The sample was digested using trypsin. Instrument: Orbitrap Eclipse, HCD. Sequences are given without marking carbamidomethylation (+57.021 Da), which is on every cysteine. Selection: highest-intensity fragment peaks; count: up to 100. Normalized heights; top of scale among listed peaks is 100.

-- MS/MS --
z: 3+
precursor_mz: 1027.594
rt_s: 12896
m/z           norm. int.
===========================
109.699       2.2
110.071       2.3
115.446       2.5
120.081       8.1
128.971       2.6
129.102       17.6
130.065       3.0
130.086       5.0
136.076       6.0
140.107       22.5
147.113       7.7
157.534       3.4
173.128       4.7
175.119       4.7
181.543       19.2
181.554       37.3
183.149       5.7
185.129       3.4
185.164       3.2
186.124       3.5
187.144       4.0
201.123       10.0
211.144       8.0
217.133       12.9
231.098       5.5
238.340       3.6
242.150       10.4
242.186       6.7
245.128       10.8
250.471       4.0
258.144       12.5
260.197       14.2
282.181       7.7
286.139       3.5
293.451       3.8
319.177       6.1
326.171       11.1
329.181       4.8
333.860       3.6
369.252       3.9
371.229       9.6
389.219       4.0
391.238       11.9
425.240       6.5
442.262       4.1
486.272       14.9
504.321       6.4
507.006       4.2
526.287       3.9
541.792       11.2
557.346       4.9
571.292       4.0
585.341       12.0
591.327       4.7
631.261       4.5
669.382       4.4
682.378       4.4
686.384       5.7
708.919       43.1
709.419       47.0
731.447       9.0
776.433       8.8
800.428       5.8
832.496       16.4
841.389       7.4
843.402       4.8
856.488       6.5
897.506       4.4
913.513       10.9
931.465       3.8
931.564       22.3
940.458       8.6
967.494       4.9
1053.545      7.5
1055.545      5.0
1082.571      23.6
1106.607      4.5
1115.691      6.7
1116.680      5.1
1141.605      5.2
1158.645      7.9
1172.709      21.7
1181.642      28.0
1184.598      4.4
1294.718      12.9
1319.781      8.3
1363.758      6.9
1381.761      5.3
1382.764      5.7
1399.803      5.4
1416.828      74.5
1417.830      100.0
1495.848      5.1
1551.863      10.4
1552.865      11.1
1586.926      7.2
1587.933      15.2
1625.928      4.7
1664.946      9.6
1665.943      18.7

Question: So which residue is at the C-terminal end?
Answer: Lysine (K).

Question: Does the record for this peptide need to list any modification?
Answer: Yes, this peptide carries propionylation on K20.

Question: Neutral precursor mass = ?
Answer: Neutral mass: 3079.760 Da; formula: (m/z − 1.00728) × 3.

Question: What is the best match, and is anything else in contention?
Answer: KLPIDVTEGEVISLGLPFGK(prop)VTNLLMLK
Confidence in the match: high
Alternative assignments: none

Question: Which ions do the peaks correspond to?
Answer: 120.081 = imm(F), 129.102 = y1-H2O, 130.086 = y1-NH3, 147.113 = y1, 242.186 = b2, 258.144 = int SLG, 260.197 = y2, 286.139 = int GEV, 326.171 = int PID, 329.181 = int TNL, 371.229 = int ISLG, 389.219 = int FGK(prop), 391.238 = y3, 425.240 = int PIDV, 486.272 = int PFGK(prop), 504.321 = y4, 526.287 = int PIDVT, 541.792 = b10++, 585.341 = int PFGK(prop)V, 591.327 = b11++, 682.378 = b13-H2O++, 686.384 = int PFGK(prop)VT, 708.919 = y12++, 709.419 = y12++ 13C, 731.447 = y6, 776.433 = b15++, 832.496 = y7, 931.564 = y8, 1082.571 = b10, 1115.691 = y9, 1172.709 = y10, 1181.642 = b11, 1294.718 = b12, 1319.781 = y11, 1363.758 = b13-H2O, 1381.761 = b13, 1382.764 = b13 13C, 1399.803 = y12-NH3, 1416.828 = y12, 1417.830 = y12 13C, 1551.863 = b15, 1552.865 = b15 13C, 1586.926 = y14, 1664.946 = b16, 1665.943 = b16 13C

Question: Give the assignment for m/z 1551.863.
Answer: The ion b15 accounts for m/z 1551.863: the first 15 residues (KLPIDVTEGEVISLG), charge 1+.

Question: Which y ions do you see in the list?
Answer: y1, y2, y3, y4, y6, y7, y8, y9, y10, y11, y12 and y14.